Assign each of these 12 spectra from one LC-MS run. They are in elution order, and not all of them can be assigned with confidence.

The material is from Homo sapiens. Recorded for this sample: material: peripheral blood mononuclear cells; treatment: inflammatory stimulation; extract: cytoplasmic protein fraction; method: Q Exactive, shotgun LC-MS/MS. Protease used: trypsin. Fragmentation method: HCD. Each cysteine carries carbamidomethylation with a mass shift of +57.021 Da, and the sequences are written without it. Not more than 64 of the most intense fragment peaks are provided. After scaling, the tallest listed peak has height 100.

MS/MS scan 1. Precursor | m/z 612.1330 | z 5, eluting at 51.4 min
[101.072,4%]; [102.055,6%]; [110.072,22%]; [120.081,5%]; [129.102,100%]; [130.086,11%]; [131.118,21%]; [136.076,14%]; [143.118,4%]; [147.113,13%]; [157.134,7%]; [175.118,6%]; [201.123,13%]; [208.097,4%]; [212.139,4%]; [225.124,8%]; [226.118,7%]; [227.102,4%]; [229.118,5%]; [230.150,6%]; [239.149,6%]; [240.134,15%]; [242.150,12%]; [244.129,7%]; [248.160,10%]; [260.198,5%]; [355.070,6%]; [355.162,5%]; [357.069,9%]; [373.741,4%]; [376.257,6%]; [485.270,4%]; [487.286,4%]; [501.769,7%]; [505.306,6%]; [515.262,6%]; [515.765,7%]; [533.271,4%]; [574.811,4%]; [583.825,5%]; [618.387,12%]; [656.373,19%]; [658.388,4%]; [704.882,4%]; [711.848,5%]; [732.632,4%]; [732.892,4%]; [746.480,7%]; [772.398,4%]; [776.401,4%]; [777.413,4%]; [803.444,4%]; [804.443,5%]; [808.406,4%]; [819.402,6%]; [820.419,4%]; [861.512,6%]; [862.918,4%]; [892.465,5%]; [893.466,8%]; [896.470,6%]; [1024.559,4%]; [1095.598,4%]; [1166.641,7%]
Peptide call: LQKDLEGLSQRHEEKVAAYDKLEKTK
P(correct): 99%
Marked peaks: 129.102 [y1-H2O+] | 110.072 [imm H] | 136.076 [imm Y] | 147.113 [y1+] | 618.387 [y5+] | 242.150 [b2+] | 130.086 [y1-NH3+] | 248.160 [y2+] | 225.124 [b2-NH3+] | 1166.641 [y10+] | 746.480 [y6+] | 505.306 [y4+] | 102.055 [imm E] | 230.150 [y2-H2O+] | 861.512 [y7+] | 376.257 [y3+] | 896.470 [b15++] | 583.825 [y10++] | 777.413 [y20+++] | 574.811 [y10-H2O++] | 1024.559 [y8+] | 1095.598 [y9+] | 101.072 [imm Q] | 820.419 [y21+++] | 485.270 [b4+] | 373.741 [y6++] | 487.286 [y4-H2O+]

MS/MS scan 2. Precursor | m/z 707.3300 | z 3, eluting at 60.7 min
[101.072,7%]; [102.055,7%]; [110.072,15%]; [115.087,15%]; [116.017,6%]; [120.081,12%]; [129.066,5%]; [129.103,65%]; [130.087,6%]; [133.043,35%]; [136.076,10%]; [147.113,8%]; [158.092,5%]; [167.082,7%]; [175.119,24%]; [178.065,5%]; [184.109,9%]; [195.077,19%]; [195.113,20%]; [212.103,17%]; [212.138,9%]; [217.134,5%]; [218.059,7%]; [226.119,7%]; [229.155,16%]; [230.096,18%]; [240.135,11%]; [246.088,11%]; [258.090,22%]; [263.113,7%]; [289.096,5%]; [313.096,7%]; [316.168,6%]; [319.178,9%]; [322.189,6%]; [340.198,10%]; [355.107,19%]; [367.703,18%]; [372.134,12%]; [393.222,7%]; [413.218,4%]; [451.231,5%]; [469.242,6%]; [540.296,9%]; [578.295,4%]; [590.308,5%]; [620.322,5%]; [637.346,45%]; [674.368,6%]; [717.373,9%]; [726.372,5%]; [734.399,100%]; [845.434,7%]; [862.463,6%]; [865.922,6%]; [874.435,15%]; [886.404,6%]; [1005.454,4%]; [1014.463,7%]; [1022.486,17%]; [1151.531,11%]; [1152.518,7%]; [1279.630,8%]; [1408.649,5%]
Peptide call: NPCPNKEKECQPPFAFR as its M+1 isotope
P(correct): 85%
Marked peaks: 734.399 [y6+] | 637.346 [y5+] | 133.043 [imm C(cam)] | 175.119 [y1+] | 258.090 [internal PC] | 195.113 [internal PP] | 195.077 [b2-NH3+] | 355.107 [b3-NH3+] | 230.096 [internal PC-CO] | 367.703 [y6++] | 212.103 [b2+] | 1022.486 [y8+] | 874.435 [y14++] | 372.134 [b3+] | 120.081 [imm F] | 1151.531 [y9+] | 340.198 [internal PNK] | 717.373 [y6-NH3+] | 319.178 [y5++] | 184.109 [a2+] | 540.296 [y4+] | 1279.630 [y10+] | 101.072 [imm Q] | 393.222 [y3+] | 845.434 [y7-NH3+] | 102.055 [imm E] | 226.119 [internal QP] | 469.242 [internal PNKE] | 865.922 [y14-NH3++] | 322.189 [y2+] | 862.463 [y7+] | 316.168 [internal PFA] | 158.092 [y1-NH3+] | 620.322 [y5-NH3+] | 289.096 [internal CQ] | 413.218 [internal PPFA] | 1005.454 [y8-NH3+]

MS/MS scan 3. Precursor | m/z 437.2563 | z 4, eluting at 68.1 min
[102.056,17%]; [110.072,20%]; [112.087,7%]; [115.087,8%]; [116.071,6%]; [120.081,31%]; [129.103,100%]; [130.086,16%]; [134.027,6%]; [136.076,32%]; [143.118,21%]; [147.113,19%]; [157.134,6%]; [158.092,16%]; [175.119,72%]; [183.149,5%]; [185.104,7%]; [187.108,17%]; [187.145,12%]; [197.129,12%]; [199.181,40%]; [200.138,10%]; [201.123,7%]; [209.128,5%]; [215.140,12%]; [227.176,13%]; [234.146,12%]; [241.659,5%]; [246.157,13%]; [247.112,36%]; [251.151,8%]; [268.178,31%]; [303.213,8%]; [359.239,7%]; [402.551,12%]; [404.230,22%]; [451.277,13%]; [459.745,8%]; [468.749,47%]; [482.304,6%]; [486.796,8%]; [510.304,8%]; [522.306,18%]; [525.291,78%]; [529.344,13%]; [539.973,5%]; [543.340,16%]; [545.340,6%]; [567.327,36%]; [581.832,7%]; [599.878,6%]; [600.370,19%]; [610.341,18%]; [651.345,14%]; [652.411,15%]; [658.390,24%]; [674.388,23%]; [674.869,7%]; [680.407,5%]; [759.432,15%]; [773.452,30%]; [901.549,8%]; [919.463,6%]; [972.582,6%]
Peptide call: KRIEGLIEREYLAR
P(correct): 99%
Marked peaks: 525.291 [y8++] | 175.119 [y1+] | 468.749 [y7++] | 567.327 [b5-NH3+] | 136.076 [imm Y] | 268.178 [b2-NH3+] | 404.230 [y6++] | 522.306 [y4+] | 610.341 [y10++] | 102.056 [imm E] | 158.092 [y1-NH3+] | 651.345 [y5+] | 246.157 [y2+] | 459.745 [y7-H2O++] | 510.304 [b4-NH3+] | 359.239 [y3+] | 112.087 [imm R-NH3] | 581.832 [y9++] | 674.869 [y11++] | 919.463 [y7-NH3+] | 680.407 [b6-NH3+] | 539.973 [y13+++]
Looks chimeric with: ILLAKVELEKR [z=3] - 227.176 [b2+] | 303.213 [y2+] | 545.340 [y4+] | 674.388 [y5+] | 773.452 [y6+] | 901.549 [y7+] | 972.582 [y8+]

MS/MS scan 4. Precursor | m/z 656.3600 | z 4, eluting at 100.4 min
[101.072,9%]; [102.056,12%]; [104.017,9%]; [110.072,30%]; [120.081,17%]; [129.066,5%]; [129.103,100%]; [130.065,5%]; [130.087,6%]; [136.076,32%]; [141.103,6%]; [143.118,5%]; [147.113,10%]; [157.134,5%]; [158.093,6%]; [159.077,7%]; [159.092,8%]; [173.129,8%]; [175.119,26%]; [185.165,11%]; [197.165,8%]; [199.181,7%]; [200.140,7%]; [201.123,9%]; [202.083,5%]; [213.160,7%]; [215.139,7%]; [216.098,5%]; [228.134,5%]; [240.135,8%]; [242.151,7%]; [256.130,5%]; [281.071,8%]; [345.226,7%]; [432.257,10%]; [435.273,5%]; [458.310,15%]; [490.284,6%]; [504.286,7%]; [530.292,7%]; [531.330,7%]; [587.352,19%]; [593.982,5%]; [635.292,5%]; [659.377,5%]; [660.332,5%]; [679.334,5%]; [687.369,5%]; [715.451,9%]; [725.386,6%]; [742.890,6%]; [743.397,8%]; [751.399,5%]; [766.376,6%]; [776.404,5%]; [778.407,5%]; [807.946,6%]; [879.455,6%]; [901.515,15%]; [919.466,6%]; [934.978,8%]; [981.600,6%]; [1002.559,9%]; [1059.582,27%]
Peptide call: KLEEKEHLLQSNIGTGEKELGLR as its M+1 isotope
P(correct): 90%
Marked peaks: 110.072 [imm H] | 1059.582 [y10+] | 175.119 [y1+] | 587.352 [y5+] | 901.515 [y8+] | 458.310 [y4+] | 102.056 [imm E] | 715.451 [y6+] | 1002.559 [y9+] | 101.072 [imm Q] | 743.397 [y14-NH3++ isotope] | 345.226 [y3+] | 504.286 [b8++] | 530.292 [y10++] | 158.093 [y1-NH3+] | 807.946 [y15++] | 742.890 [y14-NH3++] | 725.386 [b12++] | 687.369 [y13++] | 216.098 [internal GTG] | 751.399 [y14++]

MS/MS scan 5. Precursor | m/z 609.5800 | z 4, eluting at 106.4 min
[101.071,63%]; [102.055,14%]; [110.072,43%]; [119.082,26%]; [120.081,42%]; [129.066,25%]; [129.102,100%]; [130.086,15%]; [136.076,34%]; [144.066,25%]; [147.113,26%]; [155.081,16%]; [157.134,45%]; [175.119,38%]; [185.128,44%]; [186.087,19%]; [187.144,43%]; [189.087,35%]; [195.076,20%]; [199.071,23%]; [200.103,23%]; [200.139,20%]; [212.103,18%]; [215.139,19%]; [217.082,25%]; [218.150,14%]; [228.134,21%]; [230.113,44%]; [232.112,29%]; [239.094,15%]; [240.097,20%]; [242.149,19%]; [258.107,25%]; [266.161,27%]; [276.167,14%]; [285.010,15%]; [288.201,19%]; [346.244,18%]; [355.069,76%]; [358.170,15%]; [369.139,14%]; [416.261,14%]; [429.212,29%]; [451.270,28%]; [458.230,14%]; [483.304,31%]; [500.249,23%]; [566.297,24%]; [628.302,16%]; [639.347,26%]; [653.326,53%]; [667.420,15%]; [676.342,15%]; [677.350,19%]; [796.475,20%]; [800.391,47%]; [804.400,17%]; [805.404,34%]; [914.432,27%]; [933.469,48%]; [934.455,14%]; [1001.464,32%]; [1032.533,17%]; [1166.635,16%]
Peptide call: TQQAAQANITLQEQIEAIHKAK as its M+1 isotope
P(correct): 40%
Not ruled out: TQQAAQAN(+0.98)ITLQEQIEAIHKAK (confidence 25%); TQQAAQANITLQ(+0.98)EQIEAIHKAK (confidence 15%)
Marked peaks under the best match: 129.102 [y1-H2O+] | 101.071 [imm Q] | 230.113 [b2+] | 110.072 [imm H] | 483.304 [y4+] | 429.212 [b4+] | 266.161 [y7+++] | 147.113 [y1+] | 639.347 [y11-NH3++] | 500.249 [b5+] | 796.475 [y7+] | 200.139 [y2-H2O+] | 212.103 [b2-H2O+] | 346.244 [y3+] | 628.302 [b6+] | 1166.635 [y10+] | 667.420 [y6+] | 130.086 [y1-NH3+] | 358.170 [b3+] | 218.150 [y2+] | 102.055 [imm E]

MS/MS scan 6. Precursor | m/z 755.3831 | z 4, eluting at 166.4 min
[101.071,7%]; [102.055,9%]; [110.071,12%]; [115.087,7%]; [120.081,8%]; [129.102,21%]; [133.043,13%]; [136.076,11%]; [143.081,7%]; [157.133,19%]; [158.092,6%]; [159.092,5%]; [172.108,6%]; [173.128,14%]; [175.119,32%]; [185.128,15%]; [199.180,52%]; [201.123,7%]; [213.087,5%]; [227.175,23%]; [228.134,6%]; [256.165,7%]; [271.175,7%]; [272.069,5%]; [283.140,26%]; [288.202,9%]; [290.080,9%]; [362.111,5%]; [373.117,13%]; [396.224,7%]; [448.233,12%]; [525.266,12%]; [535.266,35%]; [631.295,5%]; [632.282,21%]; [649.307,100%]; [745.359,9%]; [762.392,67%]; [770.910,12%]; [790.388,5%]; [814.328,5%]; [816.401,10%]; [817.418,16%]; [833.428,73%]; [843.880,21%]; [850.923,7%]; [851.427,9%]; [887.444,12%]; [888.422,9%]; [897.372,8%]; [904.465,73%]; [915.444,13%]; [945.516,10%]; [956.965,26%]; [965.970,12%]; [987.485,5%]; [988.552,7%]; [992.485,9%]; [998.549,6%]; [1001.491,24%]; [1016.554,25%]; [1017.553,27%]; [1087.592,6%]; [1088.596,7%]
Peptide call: LITSMRDKAPGQLECETAIAALNSCLR
P(correct): 99%
Marked peaks: 649.307 [y5+] | 904.465 [y8+] | 833.428 [y7+] | 762.392 [y6+] | 199.180 [a2+] | 535.266 [y4+] | 175.119 [y1+] | 1017.553 [y9+] | 956.965 [b17-H2O++] | 283.140 [internal PGQ] | 1016.554 [b9+] | 1001.491 [b18++] | 227.175 [b2+] | 632.282 [y5-NH3+] | 157.133 [internal AI-CO] | 817.418 [b7+] | 185.128 [internal AI] | 915.444 [b16++] | 133.043 [imm C(cam)] | 887.444 [y8-NH3+] | 770.910 [b14++] | 525.266 [internal PGQLE] | 965.970 [b17++] | 448.233 [y3+] | 816.401 [y7-NH3+] | 945.516 [b8+] | 288.202 [y2+] | 745.359 [y6-NH3+] | 992.485 [b18-H2O++] | 102.055 [imm E] | 851.427 [b15++ isotope] | 290.080 [internal EC] | 115.087 [internal AA-CO] | 396.224 [internal PGQL] | 256.165 [internal AIA] | 1088.596 [y10+] | 143.081 [internal AA] | 850.923 [b15++] | 101.071 [imm Q] | 271.175 [y2-NH3+] | 998.549 [b9-H2O+] | 228.134 [internal LN] | 158.092 [y1-NH3+] | 631.295 [y5-H2O+] | 362.111 [internal NSC] | 272.069 [internal EC-H2O]

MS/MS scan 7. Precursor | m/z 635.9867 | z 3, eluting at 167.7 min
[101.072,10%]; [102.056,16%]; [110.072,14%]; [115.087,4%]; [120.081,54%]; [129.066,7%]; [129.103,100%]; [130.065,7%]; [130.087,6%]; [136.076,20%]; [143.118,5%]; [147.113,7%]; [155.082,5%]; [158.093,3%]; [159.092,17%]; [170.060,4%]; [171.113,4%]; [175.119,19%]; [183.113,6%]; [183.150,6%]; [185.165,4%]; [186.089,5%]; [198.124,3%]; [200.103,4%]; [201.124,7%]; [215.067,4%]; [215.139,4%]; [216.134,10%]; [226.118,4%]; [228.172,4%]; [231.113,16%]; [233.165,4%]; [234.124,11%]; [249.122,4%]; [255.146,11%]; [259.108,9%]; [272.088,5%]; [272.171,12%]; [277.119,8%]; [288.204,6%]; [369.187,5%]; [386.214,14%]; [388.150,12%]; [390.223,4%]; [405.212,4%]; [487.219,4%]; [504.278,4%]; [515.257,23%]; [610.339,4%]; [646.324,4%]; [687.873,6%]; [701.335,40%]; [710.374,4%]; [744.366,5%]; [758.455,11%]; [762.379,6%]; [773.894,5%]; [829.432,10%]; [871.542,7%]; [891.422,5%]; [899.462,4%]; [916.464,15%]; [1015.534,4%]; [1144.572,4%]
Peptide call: (-17.03)-QFEVKFEVSKWENPR
P(correct): 99%
Marked peaks: 120.081 [imm F] | 701.335 [y5+] | 515.257 [y4+] | 175.119 [y1+] | 159.092 [imm W] | 231.113 [a2+] | 102.056 [imm E] | 916.464 [y7+] | 386.214 [y3+] | 388.150 [b3+] | 272.171 [y2+] | 255.146 [y2-NH3+] | 101.072 [imm Q] | 216.134 [internal SK] | 829.432 [y6+] | 259.108 [b2+] | 277.119 [internal FE] | 762.379 [b6+] | 744.366 [b6-H2O+] | 369.187 [y3-NH3+] | 891.422 [b7+] | 1015.534 [y8+] | 405.212 [internal KFE] | 249.122 [internal FE-CO] | 710.374 [y11++] | 646.324 [y10++] | 504.278 [internal FEVK] | 228.172 [internal VK] | 1144.572 [y9+] | 487.219 [b4+] | 158.093 [y1-NH3+] | 198.124 [internal SK-H2O]

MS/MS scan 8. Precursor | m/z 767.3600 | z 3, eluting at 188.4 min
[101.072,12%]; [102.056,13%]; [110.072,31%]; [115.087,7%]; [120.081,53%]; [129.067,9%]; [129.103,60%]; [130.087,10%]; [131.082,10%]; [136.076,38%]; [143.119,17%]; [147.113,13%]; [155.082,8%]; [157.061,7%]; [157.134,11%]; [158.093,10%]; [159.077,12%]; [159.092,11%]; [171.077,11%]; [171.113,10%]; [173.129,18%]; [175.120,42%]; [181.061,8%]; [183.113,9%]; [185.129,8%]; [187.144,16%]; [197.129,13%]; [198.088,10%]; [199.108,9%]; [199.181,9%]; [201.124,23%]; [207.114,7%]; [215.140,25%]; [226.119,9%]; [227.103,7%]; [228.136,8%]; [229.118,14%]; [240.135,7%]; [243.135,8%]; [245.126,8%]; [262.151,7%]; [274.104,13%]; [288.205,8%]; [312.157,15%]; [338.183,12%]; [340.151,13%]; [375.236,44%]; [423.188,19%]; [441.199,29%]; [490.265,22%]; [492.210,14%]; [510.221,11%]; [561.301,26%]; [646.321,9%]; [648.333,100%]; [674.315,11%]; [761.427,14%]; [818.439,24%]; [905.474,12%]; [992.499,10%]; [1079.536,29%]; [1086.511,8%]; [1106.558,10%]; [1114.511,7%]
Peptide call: (+42.01)-QDLTSFNMELSSSGISADLSR
P(correct): 99%
Marked peaks: 648.333 [y6+] | 120.081 [imm F] | 375.236 [y3+] | 175.120 [y1+] | 1079.536 [y11+] | 561.301 [y5+] | 818.439 [y8+] | 490.265 [y4+] | 274.104 [internal SAD] | 102.056 [imm E] | 905.474 [y9+] | 101.072 [imm Q] | 171.077 [b1+] | 992.499 [y10+] | 158.093 [y1-NH3+] | 245.126 [y2-NH3+] | 262.151 [y2+]

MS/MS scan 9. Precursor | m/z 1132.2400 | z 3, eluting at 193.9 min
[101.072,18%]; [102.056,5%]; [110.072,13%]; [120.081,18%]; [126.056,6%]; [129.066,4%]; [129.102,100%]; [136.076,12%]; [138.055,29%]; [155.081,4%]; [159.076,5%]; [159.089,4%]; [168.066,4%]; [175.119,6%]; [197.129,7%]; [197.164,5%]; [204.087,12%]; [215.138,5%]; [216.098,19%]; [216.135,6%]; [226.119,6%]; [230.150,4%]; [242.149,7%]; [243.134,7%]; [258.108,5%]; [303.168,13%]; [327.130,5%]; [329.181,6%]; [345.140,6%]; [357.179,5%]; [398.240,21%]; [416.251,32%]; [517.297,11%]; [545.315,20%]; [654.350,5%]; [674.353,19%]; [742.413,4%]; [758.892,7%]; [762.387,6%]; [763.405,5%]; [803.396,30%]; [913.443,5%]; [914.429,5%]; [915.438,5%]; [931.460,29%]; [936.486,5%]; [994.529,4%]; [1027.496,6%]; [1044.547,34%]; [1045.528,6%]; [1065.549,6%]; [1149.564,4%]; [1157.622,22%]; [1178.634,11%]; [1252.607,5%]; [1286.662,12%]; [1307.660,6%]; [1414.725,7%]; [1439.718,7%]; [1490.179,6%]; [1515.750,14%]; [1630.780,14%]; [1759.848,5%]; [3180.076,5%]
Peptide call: SSKLTKDFSALESQ(+0.98)LQDTQELLQEENRQK
P(correct): 65%
Not ruled out: SSKLTKDFSALESQLQ(+0.98)DTQELLQEENRQK (confidence 30%); SSKLTKDFSALESQLQDTQELLQEENRQK as its M+1 isotope (confidence 5%)
Marked peaks under the best match: 129.102 [y1-H2O+] | 1044.547 [y8+] | 416.251 [b4+] | 803.396 [y6+] | 931.460 [y7+] | 1157.622 [y9+] | 398.240 [b4-H2O+] | 545.315 [y4+] | 674.353 [y5+] | 101.072 [imm Q] | 120.081 [imm F] | 1630.780 [y13+] | 1515.750 [y12+] | 303.168 [b3+] | 1286.662 [y10+] | 517.297 [b5+] | 1178.634 [b11+] | 1414.725 [y11+] | 242.149 [internal LQ] | 197.129 [internal LT-H2O] | 243.134 [internal LE] | 1439.718 [y24++] | 1065.549 [b10+] | 345.140 [internal QDT] | 216.135 [internal SK] | 762.387 [b14++] | 1307.660 [b12+] | 915.438 [y7-NH3+ isotope] | 327.130 [internal QDT-H2O] | 102.056 [imm E] | 258.108 [internal QE] | 159.076 [internal SA] | 913.443 [y7-H2O+] | 936.486 [y15++] | 357.179 [internal LQD] | 654.350 [b12++] | 914.429 [y7-NH3+] | 215.138 [internal LT] | 994.529 [b9+] | 742.413 [b7-H2O+] | 230.150 [internal TK]

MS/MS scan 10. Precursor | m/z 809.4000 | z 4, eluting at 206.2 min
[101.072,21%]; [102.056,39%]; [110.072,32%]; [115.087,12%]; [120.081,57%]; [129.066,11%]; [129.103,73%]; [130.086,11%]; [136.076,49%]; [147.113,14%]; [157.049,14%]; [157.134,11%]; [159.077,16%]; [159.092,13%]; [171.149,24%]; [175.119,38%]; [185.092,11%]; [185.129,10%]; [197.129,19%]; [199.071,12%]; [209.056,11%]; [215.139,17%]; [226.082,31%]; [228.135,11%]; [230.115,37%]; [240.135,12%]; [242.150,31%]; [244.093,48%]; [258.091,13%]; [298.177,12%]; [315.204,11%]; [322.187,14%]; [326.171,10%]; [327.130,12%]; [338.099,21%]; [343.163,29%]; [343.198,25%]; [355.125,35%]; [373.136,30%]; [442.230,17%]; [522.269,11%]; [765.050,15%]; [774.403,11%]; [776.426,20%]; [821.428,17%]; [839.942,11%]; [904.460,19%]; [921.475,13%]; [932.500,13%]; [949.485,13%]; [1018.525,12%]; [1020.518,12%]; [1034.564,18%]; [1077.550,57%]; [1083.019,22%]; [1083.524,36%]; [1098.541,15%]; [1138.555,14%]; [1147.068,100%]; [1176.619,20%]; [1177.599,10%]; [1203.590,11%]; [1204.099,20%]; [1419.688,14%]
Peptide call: ENEITGALLPCLDESRFENLGVSSLGERK as its M+1 isotope
P(correct): 90%
Marked peaks: 1147.068 [y20++] | 129.103 [y1-H2O+] | 120.081 [imm F] | 244.093 [b2+] | 102.056 [a1+] | 230.115 [internal TGA] | 355.125 [b3-H2O+] | 242.150 [internal GAL] | 226.082 [b2-H2O+] | 373.136 [b3+] | 343.198 [internal ITGA] | 776.426 [y7+] | 904.460 [y16++] | 765.050 [y20+++] | 1098.541 [y19++] | 147.113 [y1+] | 1138.555 [y20-NH3++] | 1018.525 [y18++] | 130.086 [y1-NH3+] | 839.942 [y15++]

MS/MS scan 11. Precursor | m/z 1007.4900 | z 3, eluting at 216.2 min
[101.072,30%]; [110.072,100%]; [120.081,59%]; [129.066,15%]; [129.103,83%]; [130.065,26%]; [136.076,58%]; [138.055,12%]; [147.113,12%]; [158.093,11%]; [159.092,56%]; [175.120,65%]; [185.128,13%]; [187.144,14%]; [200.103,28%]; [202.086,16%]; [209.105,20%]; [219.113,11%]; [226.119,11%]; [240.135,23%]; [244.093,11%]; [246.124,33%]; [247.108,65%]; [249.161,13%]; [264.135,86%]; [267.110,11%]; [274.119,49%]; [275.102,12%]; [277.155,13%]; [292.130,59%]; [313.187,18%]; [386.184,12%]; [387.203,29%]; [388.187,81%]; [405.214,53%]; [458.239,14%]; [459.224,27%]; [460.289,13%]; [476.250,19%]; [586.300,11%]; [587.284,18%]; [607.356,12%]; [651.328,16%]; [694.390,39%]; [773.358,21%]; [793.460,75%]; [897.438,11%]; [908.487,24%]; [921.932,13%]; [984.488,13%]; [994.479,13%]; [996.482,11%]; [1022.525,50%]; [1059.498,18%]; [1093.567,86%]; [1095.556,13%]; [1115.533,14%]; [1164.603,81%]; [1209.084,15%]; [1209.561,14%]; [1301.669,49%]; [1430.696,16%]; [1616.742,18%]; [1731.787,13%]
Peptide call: QYLAQWLEKQ(+0.98)DWEHAANDVSFATIR
P(correct): 90%
Not ruled out: QYLAQWLEKQDWEHAANDVSFATIR as its M+1 isotope (confidence 5%)
Marked peaks under the best match: 110.072 [imm H] | 264.135 [a2+] | 1093.567 [y10+] | 1164.603 [y11+] | 388.187 [b3-NH3+] | 793.460 [y7+] | 175.120 [y1+] | 292.130 [b2+] | 120.081 [imm F] | 136.076 [imm Y] | 159.092 [imm W] | 405.214 [b3+] | 1022.525 [y9+] | 274.119 [b2-H2O+] | 1301.669 [y12+] | 694.390 [y6+] | 101.072 [a1+] | 387.203 [b3-H2O+] | 200.103 [internal AQ] | 459.224 [b4-NH3+] | 908.487 [y8+] | 773.358 [b6-NH3+] | 209.105 [internal HA] | 476.250 [b4+] | 587.284 [b5-NH3+] | 1059.498 [y18++] | 313.187 [internal LAQ] | 1430.696 [y13+] | 651.328 [y12++] | 1209.084 [y20++] | 458.239 [b4-H2O+] | 277.155 [internal YL] | 460.289 [y4+] | 921.932 [y16-H2O++] | 185.128 [internal LA] | 249.161 [internal YL-CO] | 386.184 [internal AQW] | 275.102 [b2-NH3+] | 607.356 [y5+] | 219.113 [internal FA] | 586.300 [b5-H2O+] | 267.110 [internal EH] | 158.093 [y1-NH3+]

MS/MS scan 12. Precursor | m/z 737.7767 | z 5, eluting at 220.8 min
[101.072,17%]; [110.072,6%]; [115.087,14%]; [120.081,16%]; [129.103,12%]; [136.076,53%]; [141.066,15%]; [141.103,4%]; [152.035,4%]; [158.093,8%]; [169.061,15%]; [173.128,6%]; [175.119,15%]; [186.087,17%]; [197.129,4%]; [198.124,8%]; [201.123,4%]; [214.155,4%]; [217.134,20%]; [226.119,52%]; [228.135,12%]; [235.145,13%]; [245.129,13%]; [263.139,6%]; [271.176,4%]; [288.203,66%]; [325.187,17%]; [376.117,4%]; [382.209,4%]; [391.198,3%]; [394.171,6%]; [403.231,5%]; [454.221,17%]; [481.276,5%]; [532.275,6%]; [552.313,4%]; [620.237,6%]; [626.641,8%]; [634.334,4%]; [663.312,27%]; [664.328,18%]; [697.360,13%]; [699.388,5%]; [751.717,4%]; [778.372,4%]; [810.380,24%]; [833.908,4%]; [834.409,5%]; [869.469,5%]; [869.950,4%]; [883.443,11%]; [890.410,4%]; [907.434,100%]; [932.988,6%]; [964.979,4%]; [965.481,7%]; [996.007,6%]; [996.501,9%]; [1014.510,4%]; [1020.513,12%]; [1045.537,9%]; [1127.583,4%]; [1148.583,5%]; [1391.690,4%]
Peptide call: ANPQVGVAFPHIKHNYECLVYVQLPFMEDLR
P(correct): 90%
Marked peaks: 907.434 [y7+] | 288.203 [y2+] | 136.076 [imm Y] | 226.119 [internal PQ] | 663.312 [y5+] | 810.380 [y6+] | 217.134 [internal FP-CO] | 454.221 [y7++] | 101.072 [imm Q] | 186.087 [b2+] | 325.187 [internal PQV] | 120.081 [imm F] | 169.061 [b2-NH3+] | 175.119 [y1+] | 235.145 [internal VY-CO] | 245.129 [internal FP] | 1020.513 [y8+] | 228.135 [internal QV] | 883.443 [y14-NH3++] | 158.093 [a2+] | 198.124 [internal PQ-CO] | 110.072 [imm H] | 620.237 [internal PFMED] | 532.275 [y4+] | 263.139 [internal VY] | 394.171 [b4-NH3+] | 403.231 [y3+] | 481.276 [internal PQVGV] | 1148.583 [y9+] | 890.410 [y7-NH3+] | 382.209 [internal PQVG] | 552.313 [internal PQVGVA] | 271.176 [y2-NH3+] | 376.117 [internal MED] | 391.198 [internal YVQ]